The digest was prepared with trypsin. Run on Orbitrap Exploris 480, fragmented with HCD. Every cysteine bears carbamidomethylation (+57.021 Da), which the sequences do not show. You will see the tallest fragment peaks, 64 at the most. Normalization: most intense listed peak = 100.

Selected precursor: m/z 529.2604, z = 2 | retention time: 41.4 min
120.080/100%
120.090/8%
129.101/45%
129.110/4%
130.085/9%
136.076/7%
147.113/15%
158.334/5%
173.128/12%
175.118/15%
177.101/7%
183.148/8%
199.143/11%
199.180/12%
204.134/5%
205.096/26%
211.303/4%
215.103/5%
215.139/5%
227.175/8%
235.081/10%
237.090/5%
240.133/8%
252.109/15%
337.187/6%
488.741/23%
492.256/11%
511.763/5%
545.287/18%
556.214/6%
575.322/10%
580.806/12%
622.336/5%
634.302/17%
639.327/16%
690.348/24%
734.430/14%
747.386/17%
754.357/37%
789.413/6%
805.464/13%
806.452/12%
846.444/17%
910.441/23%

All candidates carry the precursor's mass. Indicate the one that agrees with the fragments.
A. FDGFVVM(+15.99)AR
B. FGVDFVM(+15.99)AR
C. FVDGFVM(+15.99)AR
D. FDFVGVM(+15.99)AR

Choice B, FGVDFVM(+15.99)AR. The matched b and y ions number 3 for A, 6 for B, 4 for C and 3 for D.

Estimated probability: 99%
Ions assigned:
y1	175.118
y4	492.256
y5	639.327
y6	754.357
y8	910.441
b2	205.096
y8-CH4SO	846.444
a2	177.101
imm(F)	120.080